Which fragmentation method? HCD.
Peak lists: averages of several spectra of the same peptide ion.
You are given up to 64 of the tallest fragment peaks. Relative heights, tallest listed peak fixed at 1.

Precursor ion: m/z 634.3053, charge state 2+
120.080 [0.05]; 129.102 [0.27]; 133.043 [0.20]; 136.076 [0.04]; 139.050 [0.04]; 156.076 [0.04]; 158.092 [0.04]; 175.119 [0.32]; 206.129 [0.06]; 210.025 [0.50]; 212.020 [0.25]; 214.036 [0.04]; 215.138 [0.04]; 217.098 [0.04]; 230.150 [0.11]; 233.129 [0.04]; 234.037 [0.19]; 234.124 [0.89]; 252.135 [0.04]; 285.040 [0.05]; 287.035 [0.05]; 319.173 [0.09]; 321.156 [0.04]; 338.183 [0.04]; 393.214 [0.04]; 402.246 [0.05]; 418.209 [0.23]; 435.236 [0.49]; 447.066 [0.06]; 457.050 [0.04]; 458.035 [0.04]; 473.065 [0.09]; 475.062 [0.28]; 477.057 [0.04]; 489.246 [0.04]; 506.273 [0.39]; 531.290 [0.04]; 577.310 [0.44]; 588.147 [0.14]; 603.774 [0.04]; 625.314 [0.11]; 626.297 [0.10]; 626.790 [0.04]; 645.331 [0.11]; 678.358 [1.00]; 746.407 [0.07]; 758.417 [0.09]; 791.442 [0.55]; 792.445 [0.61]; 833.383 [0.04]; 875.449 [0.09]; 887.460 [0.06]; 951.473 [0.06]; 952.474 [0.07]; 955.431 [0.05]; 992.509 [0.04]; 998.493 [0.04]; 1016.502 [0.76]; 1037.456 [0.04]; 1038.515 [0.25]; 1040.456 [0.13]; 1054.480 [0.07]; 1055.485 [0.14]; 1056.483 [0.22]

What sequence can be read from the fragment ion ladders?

The precursor has m/z 634.3053 and charge 2+, which gives a neutral mass of 1266.596 Da.

y ions, from the C-terminus, starting at water plus a proton (19.018):
y1 175.119: +156.101 = R
y2 338.183: +163.064 = Y
y3 435.236: +97.053 = P
y4 506.273: +71.037 = A
y5 577.310: +71.037 = A
y6 678.358: +101.048 = T
y7 791.442: +113.084 = L/I
y ion 951.473: +160.031 = perhaps C + G (order unknown)
Intact peptide (MH+) less the final y ion: 316.13 = a stretch of undetermined residues

These singly charged ions give only part of the sequence: (316.13 Da)(160.031 Da)LTAAPYR. L stands for leucine or isoleucine, which have the same mass.

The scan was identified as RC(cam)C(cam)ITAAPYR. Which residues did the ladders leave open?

316.13: RC(cam), 316.132 by calculation
160.031: C(cam), 160.031 by calculation
The whole peptide comes to 1266.596 Da, against 1266.596 measured.

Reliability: almost certain, 99%
What each peak is: 678.358 = y6, 791.442 = y7, 435.236 = y3, 577.310 = y5, 506.273 = y4, 175.119 = y1, 418.209 = y3-NH3, 133.043 = Imm-C(cam), 952.474 = y8 isotope, 951.473 = y8, 489.246 = y4-NH3, 136.076 = Imm-Y, 338.183 = y2, 158.092 = y1-NH3, 833.383 = b7, 321.156 = y2-NH3